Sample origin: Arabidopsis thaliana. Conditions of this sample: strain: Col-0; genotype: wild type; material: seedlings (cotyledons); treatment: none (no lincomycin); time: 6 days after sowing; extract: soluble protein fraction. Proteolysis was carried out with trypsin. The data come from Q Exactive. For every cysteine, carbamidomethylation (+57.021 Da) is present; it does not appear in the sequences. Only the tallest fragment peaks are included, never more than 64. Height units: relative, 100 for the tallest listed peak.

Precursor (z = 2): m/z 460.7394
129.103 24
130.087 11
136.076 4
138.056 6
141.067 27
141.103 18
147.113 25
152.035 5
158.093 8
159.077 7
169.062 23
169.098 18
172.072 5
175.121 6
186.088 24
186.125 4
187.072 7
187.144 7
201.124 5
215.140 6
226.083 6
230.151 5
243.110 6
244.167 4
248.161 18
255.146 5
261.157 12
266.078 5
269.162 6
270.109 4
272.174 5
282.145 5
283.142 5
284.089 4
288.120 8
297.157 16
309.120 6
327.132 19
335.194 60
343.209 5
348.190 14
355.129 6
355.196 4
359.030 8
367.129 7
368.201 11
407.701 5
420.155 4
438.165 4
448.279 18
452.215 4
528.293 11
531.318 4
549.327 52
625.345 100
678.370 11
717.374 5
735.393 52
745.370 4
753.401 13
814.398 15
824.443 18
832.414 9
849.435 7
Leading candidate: ANGETISTK
How sure: high
Mods: none | Molecular formula: C37H65N11O16 | Mass error: +3.4 ppm | Bond coverage: 8 of 8 | Source protein: Large ribosomal subunit protein eL21z/eL21y (RPL21A, Q43291) | Protein positions: 121-129 | Organism: Arabidopsis thaliana | Measured neutral mass: 919.464 Da | Order taken from the database: none
Peaks accounted for:
y1-H2O	129.103
y1-NH3	130.087
y1	147.113
a2	158.093
int(GE-CO)	159.077
b2-NH3	169.062
int(NG)	172.072
b2	186.088
int(GE)	187.072
int(TI-CO)	187.144
int(IS)	201.124
int(TI)	215.140
b3-NH3	226.083
y2-H2O	230.151
b3	243.110
y2	248.161
int(GET-H2O)	270.109
int(GET)	288.120
y3	335.194
b4-NH3	355.129
y7^2	368.201
y4	448.279
y5-H2O	531.318
y5	549.327
y6	678.370
y7-H2O	717.374
y7	735.393
y8-NH3	832.414
y8	849.435